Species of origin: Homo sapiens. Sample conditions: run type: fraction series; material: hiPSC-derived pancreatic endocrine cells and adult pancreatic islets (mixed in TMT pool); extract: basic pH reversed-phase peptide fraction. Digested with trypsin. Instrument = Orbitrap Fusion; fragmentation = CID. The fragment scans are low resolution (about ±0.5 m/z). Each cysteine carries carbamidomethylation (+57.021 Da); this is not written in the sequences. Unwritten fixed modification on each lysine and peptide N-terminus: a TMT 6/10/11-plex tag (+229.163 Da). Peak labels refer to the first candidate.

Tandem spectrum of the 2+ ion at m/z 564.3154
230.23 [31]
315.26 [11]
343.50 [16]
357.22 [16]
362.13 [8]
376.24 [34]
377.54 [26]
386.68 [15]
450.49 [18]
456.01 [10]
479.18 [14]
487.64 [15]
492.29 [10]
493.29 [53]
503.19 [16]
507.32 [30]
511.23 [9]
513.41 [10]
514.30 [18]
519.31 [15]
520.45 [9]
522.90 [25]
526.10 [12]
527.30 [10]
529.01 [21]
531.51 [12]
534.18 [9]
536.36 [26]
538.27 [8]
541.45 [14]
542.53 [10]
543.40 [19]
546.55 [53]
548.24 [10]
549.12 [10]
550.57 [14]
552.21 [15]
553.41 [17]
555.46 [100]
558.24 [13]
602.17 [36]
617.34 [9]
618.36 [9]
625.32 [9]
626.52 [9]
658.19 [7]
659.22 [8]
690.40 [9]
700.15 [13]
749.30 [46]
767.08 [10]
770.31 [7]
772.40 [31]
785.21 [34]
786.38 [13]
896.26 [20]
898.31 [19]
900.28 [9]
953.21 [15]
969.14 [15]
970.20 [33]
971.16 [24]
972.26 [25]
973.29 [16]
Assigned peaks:
526.10	y4
625.32	y5
785.21	y6
503.19	b2
602.17	b3
749.30	b4
896.26	b5
555.46	p-18^2
786.38	y6 13C
Interpretation: LCVFFGR
Confidence: 99%
Modified residues: only the fixed ones; Formula: C50[13C]4H83N12[15N]O11S; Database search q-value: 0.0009; Protein: Phosphoinositide 3-kinase regulatory subunit 4 (PIK3R4, Q99570); Position in protein: 564-570; Measured neutral mass: 1126.616 Da; Stretches of unproven order: G6-R7